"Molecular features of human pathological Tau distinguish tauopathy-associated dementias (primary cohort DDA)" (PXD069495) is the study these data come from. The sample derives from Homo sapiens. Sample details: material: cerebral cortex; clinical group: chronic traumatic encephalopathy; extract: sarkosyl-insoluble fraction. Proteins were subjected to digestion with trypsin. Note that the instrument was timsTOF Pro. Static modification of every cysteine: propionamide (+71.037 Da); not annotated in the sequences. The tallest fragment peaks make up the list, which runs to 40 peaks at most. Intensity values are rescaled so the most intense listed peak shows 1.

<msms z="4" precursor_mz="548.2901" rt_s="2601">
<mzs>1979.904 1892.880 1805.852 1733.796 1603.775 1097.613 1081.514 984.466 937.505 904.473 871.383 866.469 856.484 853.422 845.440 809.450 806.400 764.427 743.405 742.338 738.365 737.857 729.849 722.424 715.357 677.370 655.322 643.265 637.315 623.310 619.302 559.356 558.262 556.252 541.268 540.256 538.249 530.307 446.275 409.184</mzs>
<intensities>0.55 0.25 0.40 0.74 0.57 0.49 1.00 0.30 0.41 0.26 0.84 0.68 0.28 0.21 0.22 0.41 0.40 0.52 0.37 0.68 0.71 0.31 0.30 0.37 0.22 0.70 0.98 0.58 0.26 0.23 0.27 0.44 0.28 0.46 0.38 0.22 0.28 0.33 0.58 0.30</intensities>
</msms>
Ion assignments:
mz,ion
643.265,y4
742.338,y5
871.383,y6
984.466,y7
1081.514,y8
541.268,y8(2+)
845.440,y13(2+)
866.469,b8-18
409.184,PSSH internal
556.252,PSSHF internal
655.322,PSSHFV internal
Matches:
- TKPSSHFVPKPIEVCMYR	good, 90%
Modified residues: only the fixed ones
Chemical formula: C99H156N26O26S2
Calculated monoisotopic mass: 2189.1126 Da
Intensity explained: 36%
Protein: Fibroblast growth factor 12 (FGF12, P61328)
Residues: 192-209
Precursor neutral mass: 2189.131 Da
Likely also present: IVSSAMEPDREYHFGQAVR, charge 4, m/z 548.77; its peaks: y5 530.307, y6 677.370, y15 1805.852, y16 1892.880, y17 1979.904